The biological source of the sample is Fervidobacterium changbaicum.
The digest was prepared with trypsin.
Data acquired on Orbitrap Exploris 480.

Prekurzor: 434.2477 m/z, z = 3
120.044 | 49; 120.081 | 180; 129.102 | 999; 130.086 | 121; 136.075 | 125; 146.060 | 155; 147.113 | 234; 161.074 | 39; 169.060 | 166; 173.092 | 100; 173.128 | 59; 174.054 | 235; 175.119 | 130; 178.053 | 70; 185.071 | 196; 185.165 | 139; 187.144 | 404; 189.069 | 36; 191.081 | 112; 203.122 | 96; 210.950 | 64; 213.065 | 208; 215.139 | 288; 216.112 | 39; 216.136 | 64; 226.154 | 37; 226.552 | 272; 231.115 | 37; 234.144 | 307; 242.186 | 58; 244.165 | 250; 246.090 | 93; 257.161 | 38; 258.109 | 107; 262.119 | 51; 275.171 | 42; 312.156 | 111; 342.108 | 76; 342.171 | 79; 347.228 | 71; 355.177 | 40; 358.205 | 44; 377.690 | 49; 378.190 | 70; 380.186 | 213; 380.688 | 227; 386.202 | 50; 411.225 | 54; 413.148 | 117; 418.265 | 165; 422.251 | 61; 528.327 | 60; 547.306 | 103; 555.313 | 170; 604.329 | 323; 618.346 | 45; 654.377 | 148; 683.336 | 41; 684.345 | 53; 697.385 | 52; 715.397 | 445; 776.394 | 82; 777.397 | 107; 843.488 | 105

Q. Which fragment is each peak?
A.
  147.113 y1
  275.171 y2
  618.346 y5
  715.397 y6
  358.205 y6++
  843.488 y7
  422.251 y7++
  528.327 y9++
  246.090 b3
  129.102 y1-H2O
  130.086 y1-NH3
  257.161 y2-H2O
  386.202 y3-H2O
  697.385 y6-H2O

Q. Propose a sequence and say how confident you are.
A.
1. GGMVIKPTLEQK: 0.99

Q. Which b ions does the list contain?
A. b3.

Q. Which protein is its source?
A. Phosphate butyryltransferase (CBS1_07980, A0ABX5QTS6), residues 137 to 148.

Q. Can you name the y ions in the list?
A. y1, y2, y5, y6, y7 and y9.